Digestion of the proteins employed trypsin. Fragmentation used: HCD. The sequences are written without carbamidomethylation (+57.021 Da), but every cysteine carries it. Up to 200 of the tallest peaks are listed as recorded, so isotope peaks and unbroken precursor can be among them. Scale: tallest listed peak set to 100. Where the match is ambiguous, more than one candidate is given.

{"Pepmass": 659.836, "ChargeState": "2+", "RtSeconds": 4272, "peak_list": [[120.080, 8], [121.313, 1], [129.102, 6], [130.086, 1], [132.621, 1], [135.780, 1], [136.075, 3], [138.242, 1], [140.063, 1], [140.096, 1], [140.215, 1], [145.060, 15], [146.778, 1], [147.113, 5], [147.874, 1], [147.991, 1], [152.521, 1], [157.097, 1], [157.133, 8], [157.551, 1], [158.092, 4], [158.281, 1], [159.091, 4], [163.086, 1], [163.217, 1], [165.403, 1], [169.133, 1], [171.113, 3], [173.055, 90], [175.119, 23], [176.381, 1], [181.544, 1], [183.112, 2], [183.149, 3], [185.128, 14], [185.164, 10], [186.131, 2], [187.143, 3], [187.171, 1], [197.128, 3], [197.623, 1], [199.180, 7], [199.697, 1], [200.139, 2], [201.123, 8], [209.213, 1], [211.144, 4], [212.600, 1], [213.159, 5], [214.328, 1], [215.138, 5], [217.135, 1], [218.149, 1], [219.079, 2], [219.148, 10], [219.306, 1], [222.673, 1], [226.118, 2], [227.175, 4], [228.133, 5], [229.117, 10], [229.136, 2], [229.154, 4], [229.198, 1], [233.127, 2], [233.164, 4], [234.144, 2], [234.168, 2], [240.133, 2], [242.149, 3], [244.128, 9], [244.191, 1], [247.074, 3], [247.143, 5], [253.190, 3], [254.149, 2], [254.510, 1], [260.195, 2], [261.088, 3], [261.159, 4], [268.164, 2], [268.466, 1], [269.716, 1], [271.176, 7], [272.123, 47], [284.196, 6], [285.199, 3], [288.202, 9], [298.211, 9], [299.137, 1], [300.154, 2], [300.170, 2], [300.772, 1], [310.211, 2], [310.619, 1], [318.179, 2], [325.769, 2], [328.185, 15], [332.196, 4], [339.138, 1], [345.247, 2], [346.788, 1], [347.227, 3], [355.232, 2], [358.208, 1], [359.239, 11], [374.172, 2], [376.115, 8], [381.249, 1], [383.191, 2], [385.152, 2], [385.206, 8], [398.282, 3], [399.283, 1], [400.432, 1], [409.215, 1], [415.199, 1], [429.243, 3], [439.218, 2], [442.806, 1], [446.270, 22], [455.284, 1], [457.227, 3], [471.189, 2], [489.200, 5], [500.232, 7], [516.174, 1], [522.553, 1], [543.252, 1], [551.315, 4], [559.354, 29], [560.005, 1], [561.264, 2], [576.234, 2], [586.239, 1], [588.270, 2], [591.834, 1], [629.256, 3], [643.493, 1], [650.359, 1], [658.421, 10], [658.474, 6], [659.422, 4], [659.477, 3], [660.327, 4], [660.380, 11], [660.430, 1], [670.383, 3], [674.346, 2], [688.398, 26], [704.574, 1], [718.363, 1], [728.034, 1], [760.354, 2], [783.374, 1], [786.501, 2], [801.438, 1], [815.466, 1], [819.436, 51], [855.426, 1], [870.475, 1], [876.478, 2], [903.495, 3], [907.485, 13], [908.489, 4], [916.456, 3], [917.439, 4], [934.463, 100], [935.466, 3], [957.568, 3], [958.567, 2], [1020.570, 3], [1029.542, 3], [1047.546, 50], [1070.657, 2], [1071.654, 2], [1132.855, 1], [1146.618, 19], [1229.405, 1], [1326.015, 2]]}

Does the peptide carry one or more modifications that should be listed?
Yes. Modification entry: carbamylation on the N-terminus.

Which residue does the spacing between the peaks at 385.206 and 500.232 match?
The residue mass of aspartate (D) is 115.027, which matches the gap of 115.026.

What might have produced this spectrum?
[Carbamyl]-EVIDMELSALR (high)

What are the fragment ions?
y8 at 934.463 | b1 at 173.055 | y7 at 819.436 | y9 at 1047.546 | b2 at 272.123 | y5 at 559.354 | y6 at 688.398 | y1 at 175.119 | y4 at 446.270 | y10 at 1146.618 | int VID at 328.185 | a1 at 145.060 | int AL at 185.128 | y3 at 359.239 | int ID at 229.117 | int VI-28 at 185.164 | y2 at 288.202 | a2 at 244.128 | int LS at 201.123 | b3 at 385.206 | int DME at 376.115 | int AL-28 at 157.133 | b4 at 500.232 | y2-17 at 271.176 | int IDME at 489.200 | int VI at 213.159 | y1-17 at 158.092 | y8-17 at 917.439 | y4-17 at 429.243 | int DM at 247.074 | y9-18 at 1029.542 | y6-18 at 670.383 | y8 M+1 at 935.466 | y8-18 at 916.456 | int ME at 261.088 | int DM-28 at 219.079 | int AL M+1 at 186.131 | int MEL at 374.172 | int LS-18 at 183.112